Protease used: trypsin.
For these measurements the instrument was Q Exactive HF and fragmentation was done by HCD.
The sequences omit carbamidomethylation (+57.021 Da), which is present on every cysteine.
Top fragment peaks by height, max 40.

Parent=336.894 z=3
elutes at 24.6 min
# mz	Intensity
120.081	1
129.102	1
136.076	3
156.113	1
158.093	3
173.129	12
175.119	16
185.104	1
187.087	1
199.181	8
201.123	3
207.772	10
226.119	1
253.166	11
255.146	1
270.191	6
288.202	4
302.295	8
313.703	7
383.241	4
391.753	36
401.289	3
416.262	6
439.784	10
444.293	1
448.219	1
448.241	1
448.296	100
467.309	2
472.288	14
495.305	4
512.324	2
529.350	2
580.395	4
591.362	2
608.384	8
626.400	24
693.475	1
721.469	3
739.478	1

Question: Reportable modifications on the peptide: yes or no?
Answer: Negative.

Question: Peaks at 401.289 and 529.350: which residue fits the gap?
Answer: The interval measures 128.061 and matches glutamine (Q), residue mass 128.059.

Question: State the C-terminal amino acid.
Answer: That is arginine (R).

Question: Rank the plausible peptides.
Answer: {"LLRPQILR": "secure, 99%"}

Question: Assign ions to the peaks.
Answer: 158.09 is y1-NH3, 175.12 is y1, 199.18 is a2, 226.12 is internal-PQ, 270.19 is y2-H2O, 288.20 is y2, 313.70 is y5^2, 383.24 is y6-NH3^2, 391.75 is y6^2, 401.29 is y3, 439.78 is y7-NH3^2, 448.30 is y7^2, 495.31 is internal-LRPQ, 512.32 is y4-NH3, 529.35 is y4, 580.40 is a5, 591.36 is b5-NH3, 608.38 is b5, 626.40 is y5, 693.48 is a6, 721.47 is b6

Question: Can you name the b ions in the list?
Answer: b5 and b6.

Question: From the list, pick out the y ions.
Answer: y1, y2, y3, y4, y5, y6 and y7.